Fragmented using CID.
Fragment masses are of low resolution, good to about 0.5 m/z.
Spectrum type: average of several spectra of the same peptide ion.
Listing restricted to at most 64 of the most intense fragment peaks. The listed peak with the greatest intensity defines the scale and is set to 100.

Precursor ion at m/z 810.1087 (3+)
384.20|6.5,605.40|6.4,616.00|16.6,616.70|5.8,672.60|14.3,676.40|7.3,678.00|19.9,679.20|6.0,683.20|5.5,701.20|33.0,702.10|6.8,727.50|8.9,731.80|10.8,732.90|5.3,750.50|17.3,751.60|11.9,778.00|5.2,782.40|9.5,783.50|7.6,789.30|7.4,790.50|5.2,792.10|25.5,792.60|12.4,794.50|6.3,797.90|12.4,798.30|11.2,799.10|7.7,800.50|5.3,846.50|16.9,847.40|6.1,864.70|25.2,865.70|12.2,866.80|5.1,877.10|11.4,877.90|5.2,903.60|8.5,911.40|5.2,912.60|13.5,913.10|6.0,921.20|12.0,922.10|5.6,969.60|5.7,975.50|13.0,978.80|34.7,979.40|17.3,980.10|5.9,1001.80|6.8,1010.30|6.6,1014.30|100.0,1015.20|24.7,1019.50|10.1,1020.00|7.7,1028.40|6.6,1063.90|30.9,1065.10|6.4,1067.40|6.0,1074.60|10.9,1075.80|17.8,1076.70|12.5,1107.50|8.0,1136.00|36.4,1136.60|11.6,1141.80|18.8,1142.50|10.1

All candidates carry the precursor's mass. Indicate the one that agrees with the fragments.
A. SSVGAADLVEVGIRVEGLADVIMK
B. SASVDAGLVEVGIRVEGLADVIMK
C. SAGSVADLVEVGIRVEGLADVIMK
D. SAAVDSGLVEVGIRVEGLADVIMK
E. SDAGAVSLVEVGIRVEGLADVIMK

C, peptide SAGSVADLVEVGIRVEGLADVIMK.

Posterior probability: 0.99
Ions assigned: 605.40 = y5, 676.40 = y6 +A, 789.30 = y7 +L, 846.50 = y8 +G, 975.50 = y9 +E, 1074.60 = y10 +V, 616.00 = y11^2 +R, 672.60 = y12^2 +I, 750.50 = y14^2 +VG, 864.70 = y16^2 +VE, 921.20 = y17^2 +L, 978.80 = y18^2 +D, 1014.30 = y19^2 +A, 1063.90 = y20^2 +V, 1107.50 = y21^2 +S, 1136.00 = y22^2 +G, 800.50 = b9, 1028.40 = b11 +EV, 678.00 = b14^2 +GIR, 727.50 = b15^2 +V, 792.10 = b16^2 +E, 877.10 = b18^2 +GL, 1019.50 = b21^2 +ADV, 1141.80 = b23^2 +IM, 384.20 = b5-H2O, 782.40 = b9-H2O, 911.40 = b10-H2O, 903.60 = b19-H2O^2, 701.20 = y13^2 or b8, 847.40 = y8 13C